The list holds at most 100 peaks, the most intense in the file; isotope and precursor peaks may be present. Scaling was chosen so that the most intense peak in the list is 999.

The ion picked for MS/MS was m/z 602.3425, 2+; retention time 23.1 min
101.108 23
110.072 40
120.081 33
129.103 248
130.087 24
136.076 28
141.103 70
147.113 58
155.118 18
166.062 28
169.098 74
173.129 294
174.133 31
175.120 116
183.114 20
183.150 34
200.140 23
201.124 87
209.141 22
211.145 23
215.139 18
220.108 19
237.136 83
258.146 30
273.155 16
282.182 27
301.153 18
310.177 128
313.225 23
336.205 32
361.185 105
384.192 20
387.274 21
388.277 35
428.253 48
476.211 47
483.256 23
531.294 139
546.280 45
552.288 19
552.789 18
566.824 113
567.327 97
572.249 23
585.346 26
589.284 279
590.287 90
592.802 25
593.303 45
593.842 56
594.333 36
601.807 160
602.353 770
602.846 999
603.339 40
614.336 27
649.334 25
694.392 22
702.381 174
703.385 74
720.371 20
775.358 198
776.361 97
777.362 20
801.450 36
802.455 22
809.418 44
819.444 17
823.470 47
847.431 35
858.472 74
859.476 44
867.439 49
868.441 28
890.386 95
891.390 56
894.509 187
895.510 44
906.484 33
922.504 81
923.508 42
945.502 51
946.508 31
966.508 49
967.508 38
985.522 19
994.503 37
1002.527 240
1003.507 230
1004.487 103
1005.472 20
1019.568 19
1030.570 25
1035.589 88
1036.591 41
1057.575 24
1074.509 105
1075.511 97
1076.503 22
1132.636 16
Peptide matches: {"APLLDRIDYK": 0.99}
Monoisotopic mass: 1202.6659 Da
Share of listed intensity explained: 19%
Bonds covered: 7 of 9
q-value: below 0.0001
From protein: Archaeal Lon protease (lon, Q6LY07)
Species: Methanococcus maripaludis
Explained peaks: y1 at 147.11, y2 at 310.18, y5 at 694.39, y6 at 809.42, y7 at 922.50, y8 at 1035.59, y9 at 1132.64, y9++ at 566.82, b2 at 169.10, b3 at 282.18, b8 at 894.51, b9 at 1057.58, y1-H2O at 129.10, y1-NH3 at 130.09, a2 at 141.10, imm. K at 101.11, imm. Y at 136.08, y9++ M+1 at 567.33, b8 M+1 at 895.51, y7 M+1 at 923.51, y8 M+1 at 1036.59
Probable second peptide in the scan: SLGSGVIIDGER, charge 2, m/z 601.83; its peaks: y1 at 175.12, b2 at 201.12, b3 at 258.15, y3 at 361.19, y4 at 476.21, y6 at 702.38, y7 at 801.45, y8 at 858.47, y9 at 945.50, y10 at 1002.53

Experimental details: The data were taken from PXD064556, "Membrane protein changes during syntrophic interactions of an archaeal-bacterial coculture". The study covers Nitratidesulfovibrio vulgaris str. Hildenborough and Methanococcus maripaludis S2. Recorded for this sample: material: whole cells; medium: CCMA medium, anaerobic, 37 °C; time: stationary phase. Proteins were subjected to digestion with trypsin. Instrument used: Orbitrap Exploris 480. Fragmentation used: HCD.